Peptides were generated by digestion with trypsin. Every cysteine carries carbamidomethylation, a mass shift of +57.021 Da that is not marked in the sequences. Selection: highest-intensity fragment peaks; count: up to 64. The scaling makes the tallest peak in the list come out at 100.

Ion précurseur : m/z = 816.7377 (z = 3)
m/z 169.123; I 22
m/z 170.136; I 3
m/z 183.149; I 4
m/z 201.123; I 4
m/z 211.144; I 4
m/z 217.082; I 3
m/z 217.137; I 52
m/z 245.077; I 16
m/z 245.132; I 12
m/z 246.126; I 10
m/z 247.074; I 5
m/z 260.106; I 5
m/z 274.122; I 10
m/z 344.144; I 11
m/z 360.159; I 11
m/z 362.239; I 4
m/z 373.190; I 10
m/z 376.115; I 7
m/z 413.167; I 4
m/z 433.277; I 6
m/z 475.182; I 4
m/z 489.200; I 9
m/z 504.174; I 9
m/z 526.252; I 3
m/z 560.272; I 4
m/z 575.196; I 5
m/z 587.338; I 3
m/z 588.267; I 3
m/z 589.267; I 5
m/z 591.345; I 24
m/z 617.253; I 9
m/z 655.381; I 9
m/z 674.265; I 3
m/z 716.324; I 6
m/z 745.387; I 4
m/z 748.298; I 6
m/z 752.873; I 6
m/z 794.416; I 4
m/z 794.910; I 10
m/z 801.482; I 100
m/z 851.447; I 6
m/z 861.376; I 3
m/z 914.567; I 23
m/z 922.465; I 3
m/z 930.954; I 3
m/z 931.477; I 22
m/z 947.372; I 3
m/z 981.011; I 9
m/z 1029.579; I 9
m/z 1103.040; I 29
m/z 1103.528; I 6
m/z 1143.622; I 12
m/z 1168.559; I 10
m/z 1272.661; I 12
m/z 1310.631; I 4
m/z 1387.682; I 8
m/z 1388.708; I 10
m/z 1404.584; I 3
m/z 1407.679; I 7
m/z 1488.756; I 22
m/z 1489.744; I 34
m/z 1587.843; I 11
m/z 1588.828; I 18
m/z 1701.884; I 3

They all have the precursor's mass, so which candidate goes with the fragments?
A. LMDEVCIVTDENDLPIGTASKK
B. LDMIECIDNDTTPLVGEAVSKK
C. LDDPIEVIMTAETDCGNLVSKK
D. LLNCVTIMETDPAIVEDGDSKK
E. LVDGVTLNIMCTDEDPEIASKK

A fits best. Per candidate, the matched b and y ions number 19 for A, 2 for B, 2 for C, 2 for D and 2 for E.

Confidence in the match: very strong
Fragment assignments:
362.239 → y3 +SKK
433.277 → y4 +A
591.345 → y6 +GT
801.482 → y8 +PI
914.567 → y9 +L
1029.579 → y10 +D
1143.622 → y11 +N
1272.661 → y12 +E
1387.682 → y13 +D
1488.756 → y14 +T
1587.843 → y15 +V
794.416 → y15++
930.954 → y17++ +CI
245.132 → b2 +LM
360.159 → b3 +D
489.200 → b4 +E
588.267 → b5 +V
748.298 → b6 +C
861.376 → b7 +I
922.465 → y17-NH3++
217.137 → a2
560.272 → a5
183.149 → LP-CO internal
201.123 → VT internal
211.144 → LP internal
217.082 → TD internal
245.077 → DE internal
246.126 → CI-CO internal
247.074 → MD internal
260.106 → VC internal
274.122 → CI internal
344.144 → DEV internal
373.190 → VCI internal
376.115 → MDE internal
475.182 → MDEV internal
504.174 → DEVC internal